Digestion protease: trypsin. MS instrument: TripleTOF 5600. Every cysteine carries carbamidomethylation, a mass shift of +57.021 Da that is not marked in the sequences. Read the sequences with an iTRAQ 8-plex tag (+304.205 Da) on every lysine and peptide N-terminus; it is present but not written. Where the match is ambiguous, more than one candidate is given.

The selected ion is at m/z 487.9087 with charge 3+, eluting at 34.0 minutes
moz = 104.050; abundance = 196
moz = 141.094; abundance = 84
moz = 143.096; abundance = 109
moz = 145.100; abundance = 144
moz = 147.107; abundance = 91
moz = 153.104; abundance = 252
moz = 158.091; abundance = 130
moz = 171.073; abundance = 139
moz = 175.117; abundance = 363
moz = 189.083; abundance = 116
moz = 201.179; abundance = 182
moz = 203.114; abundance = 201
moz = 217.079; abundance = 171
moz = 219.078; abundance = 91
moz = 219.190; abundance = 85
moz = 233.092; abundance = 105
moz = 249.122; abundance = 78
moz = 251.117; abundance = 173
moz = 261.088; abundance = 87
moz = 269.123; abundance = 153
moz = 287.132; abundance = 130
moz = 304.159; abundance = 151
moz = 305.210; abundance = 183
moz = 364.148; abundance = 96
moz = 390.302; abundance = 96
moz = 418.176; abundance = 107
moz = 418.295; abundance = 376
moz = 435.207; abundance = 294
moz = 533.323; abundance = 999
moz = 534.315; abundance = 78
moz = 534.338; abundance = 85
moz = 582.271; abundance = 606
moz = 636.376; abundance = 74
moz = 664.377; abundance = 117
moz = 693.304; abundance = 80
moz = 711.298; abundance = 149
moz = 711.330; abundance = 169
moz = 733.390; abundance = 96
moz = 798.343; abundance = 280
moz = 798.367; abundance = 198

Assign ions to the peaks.
  158.091 y_1-NH3
  175.117 y_1
  217.079 internal SE
  219.078 internal MS
  261.088 internal ME
  287.132 y_2-NH3
  304.159 y_2
  305.210 cleaved tag
  364.148 internal SEF
  390.302 a_1
  418.176 y_3-NH3
  418.295 b_1
  435.207 y_3
  533.323 b_2
  582.271 y_4
  636.376 a_3
  664.377 b_3
  693.304 y_5-H2O
  733.390 b_4-H2O
  798.343 y_6

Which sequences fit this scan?
LDMSEFMER
Conf.: very strong, 99%

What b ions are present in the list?
b1, b2 and b3.

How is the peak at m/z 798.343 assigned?
m/z 798.343 = y_6; the last 6 residues (SEFMER), charge 1+.

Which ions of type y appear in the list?
y1, y2, y3, y4 and y6.

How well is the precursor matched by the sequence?
The calculated value is m/z 487.9055, and the resulting error is +6.6 ppm.